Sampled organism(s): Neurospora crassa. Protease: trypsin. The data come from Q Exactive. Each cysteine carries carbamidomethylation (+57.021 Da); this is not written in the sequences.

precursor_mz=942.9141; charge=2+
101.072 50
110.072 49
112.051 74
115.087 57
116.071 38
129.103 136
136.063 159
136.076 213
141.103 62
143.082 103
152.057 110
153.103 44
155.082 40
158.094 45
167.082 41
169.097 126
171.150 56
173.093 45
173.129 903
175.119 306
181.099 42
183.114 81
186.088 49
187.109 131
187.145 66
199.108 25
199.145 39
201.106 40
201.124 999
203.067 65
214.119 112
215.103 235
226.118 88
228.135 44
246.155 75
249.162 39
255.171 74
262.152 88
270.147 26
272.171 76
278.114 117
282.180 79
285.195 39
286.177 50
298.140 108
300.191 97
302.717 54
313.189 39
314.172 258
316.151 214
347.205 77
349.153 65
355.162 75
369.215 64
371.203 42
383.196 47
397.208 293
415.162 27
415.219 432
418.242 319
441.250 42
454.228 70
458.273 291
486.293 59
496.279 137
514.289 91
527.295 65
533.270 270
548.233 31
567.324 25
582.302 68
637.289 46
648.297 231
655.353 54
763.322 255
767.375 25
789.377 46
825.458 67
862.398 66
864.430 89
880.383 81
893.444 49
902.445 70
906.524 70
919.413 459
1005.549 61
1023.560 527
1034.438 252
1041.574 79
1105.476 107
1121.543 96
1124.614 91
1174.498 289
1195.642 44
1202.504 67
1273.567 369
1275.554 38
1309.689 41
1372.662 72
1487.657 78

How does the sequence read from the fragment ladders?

Precursor m/z 942.9141, charge 2+, neutral mass 1883.814 Da.

Stepping through the y ions from the C-terminus, beginning from water plus a proton (19.018):
y1 175.119: +156.101 = R
y2 246.155: +71.036 = A
y3 347.205: +101.050 = T
y4 418.242: +71.037 = A
y5 533.270: +115.028 = D
y6 648.297: +115.027 = D
y7 763.322: +115.025 = D
y8 862.398: +99.076 = V
y9 919.413: +57.015 = G
y10 1034.438: +115.025 = D
y11 1105.476: +71.038 = A
From the end of the y ladder to the whole peptide (MH+): 779.34 = a gap of unknown composition

b series, N-terminal end first, starting from the mass of a proton (1.007):
b2 201.124: +200.117 = a gap that may be L/I + S, or T + V (this step gives no order)
b3 300.191: +99.067 = V
b4 415.219: +115.028 = D
b5 514.289: +99.070 = V

Joining the ladders at b 514.289 and y 1105.476: 266.06 = a gap of unknown composition

Together the steps give [200.117 Da]VDV[266.06 Da]ADGVDDDATAR, with each open stretch written as its mass.

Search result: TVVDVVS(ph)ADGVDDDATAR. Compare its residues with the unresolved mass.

200.117: TV, 200.116 by calculation
266.06: VS(ph), 266.067 by calculation
Peptide mass: 1883.815 Da (calculated).

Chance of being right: 99%
Interpreted peaks: y1 = 175.119 | y2 = 246.155 | y3 = 347.205 | y4 = 418.242 | y5 = 533.270 | y6 = 648.297 | y7 = 763.322 | y8 = 862.398 | y9 = 919.413 | y10 = 1034.438 | y11 = 1105.476 | b2 = 201.124 | b3 = 300.191 | b4 = 415.219 | b5 = 514.289 | y1-NH3 = 158.094 | y12-H3PO4 = 1174.498 | y13-H3PO4 = 1273.567 | y13-H3PO4^2 = 637.289 | y15-H3PO4 = 1487.657 | b2-H2O = 183.114 | b3-H2O = 282.180 | b4-H2O = 397.208 | b5-H2O = 496.279 | a2 = 173.129 | a5 = 486.293 | internal AT-H2O = 155.082 | internal VV-CO = 171.150 | internal AT = 173.093 | internal VD-CO = 187.109 | internal VV = 199.145 | internal VD = 215.103 | internal VVD = 314.172